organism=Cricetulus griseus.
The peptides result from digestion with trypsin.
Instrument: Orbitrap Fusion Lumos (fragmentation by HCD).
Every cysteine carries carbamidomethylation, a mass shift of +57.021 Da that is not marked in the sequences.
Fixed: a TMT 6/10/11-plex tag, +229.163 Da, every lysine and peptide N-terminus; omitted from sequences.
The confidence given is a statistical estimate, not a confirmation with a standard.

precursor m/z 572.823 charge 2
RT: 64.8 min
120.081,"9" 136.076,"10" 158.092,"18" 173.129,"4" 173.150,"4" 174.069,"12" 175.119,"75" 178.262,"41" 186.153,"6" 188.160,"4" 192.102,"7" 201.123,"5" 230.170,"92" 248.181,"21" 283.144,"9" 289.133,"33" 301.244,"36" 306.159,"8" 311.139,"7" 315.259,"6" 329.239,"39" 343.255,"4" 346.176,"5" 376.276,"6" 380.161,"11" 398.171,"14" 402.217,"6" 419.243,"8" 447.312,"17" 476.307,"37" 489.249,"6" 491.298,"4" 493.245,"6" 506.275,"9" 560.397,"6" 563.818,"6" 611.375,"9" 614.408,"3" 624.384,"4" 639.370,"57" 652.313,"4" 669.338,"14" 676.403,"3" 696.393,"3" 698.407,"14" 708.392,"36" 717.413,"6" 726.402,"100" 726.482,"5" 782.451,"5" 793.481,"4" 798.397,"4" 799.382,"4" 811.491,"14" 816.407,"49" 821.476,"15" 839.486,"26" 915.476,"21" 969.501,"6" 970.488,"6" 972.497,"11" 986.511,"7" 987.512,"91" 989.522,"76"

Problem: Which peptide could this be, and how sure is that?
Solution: VFYSIMR [99%]

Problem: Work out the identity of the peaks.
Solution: 726.40: b4, 230.17: intact tag, 175.12: y1, 639.37: b3, 816.41: y6, 329.24: b1, 476.31: b2, 708.39: b4-H2O, 301.24: a1, 289.13: y2-NH3, 839.49: b5, 158.09: y1-NH3, 821.48: b5-H2O, 398.17: internal FYS, 698.41: a4, 811.49: a5, 669.34: y5, 380.16: internal FYS-H2O, 136.08: imm. Y, 506.28: y4, 120.08: imm. F, 283.14: internal FY-CO, 611.38: a3, 419.24: y3, 306.16: y2, 311.14: internal FY, 402.22: y3-NH3, 489.25: y4-NH3, 563.82: p-H2O++, 201.12: internal SI, 652.31: y5-NH3, 799.38: y6-NH3, 798.40: y6-H2O, 173.13: internal SI-CO

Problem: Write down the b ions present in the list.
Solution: b1, b2, b3, b4 and b5.

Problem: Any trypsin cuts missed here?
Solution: Count: 0.

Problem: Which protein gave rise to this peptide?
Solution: Epoxide hydrolase (LOC100758590, A0A8C2QP60), residues 289 to 295 (shared; other genes: 2).

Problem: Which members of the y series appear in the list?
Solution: y1, y2, y3, y4, y5 and y6.